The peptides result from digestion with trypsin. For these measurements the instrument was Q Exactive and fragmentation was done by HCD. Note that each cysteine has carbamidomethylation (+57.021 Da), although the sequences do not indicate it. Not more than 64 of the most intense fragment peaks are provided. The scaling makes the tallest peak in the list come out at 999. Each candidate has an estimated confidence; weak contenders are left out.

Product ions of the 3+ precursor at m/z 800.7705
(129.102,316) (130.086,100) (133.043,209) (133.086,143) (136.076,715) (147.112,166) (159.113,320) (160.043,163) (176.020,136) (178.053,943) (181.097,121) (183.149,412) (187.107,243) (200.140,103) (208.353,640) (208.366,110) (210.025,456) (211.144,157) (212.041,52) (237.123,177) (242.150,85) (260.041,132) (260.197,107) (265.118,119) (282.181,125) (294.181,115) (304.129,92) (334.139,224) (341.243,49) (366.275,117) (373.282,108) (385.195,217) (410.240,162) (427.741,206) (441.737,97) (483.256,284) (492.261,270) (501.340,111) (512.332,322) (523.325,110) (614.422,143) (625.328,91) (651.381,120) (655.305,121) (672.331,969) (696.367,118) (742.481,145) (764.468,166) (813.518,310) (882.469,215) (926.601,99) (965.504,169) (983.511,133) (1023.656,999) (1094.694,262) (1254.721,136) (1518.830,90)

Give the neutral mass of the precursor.
The value is 2399.290 Da, the product of (m/z − 1.00728) and 3.

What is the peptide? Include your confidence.
SVAKGDNPITYCAPLAQLQLLK, 99%

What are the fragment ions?
y1-H2O = 129.10; y1-NH3 = 130.09; immonium C(cam) = 133.04; immonium Y = 136.08; y1 = 147.11; a2 = 159.11; PI-CO internal = 183.15; b2 = 187.11; AK internal = 200.14; PI internal = 211.14; TY-CO internal = 237.12; QL internal = 242.15; y2 = 260.20; TY internal = 265.12; APL internal = 282.18; y3 = 373.28; b8 2+ = 385.20; PLAQ internal = 410.24; b9 2+ = 441.74; b10-H2O 2+ = 483.26; b10 2+ = 492.26; y4 = 501.34; y9 2+ = 512.33; PLAQL internal = 523.33; y5 = 614.42; PLAQLQ internal = 651.38; b7-NH3 = 655.31; b7 = 672.33; y6 = 742.48; y7 = 813.52; b9 = 882.47; y8 = 926.60; b10-H2O = 965.50; b10 = 983.51; y9 = 1023.66; y10 = 1094.69; y11 = 1254.72; y13 = 1518.83

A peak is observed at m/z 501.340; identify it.
That's y4 at m/z 501.340, in other words the last 4 residues (QLLK), charge 1+.